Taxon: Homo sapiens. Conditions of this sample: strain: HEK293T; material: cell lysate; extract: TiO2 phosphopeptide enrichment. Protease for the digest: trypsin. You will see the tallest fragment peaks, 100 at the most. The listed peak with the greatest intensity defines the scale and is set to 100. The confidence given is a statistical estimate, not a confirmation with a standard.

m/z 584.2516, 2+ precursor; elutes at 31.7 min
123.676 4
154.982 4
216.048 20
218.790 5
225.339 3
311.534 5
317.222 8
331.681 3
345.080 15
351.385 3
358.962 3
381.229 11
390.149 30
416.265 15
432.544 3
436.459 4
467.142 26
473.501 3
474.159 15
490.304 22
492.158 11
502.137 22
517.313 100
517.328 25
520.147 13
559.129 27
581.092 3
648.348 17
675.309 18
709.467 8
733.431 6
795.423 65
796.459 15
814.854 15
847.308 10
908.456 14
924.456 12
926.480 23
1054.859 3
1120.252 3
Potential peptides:
1. Y(ph)EFMTIQR, probability 99%
Modifications: phosphorylation on Y1; Chemical formula: C49H75N12O17PS; Share of listed intensity explained: 46%; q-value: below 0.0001; Source protein: Coiled-coil domain-containing protein 138 (CCDC138, Q96M89); Position in protein: 314-321; Taxon: Homo sapiens; Neutral mass: 1166.489 Da; Order not shown by the fragments: I6-R8
Annotation: a(2) 345.080 | y(3) 416.265 | a(3) 492.158 | b(3)-H2O 502.137 | y(4) 517.313 | b(3) 520.147 | y(5) 648.348 | y(6) 795.423 | b(6)-H2O 847.308 | y(7) 924.456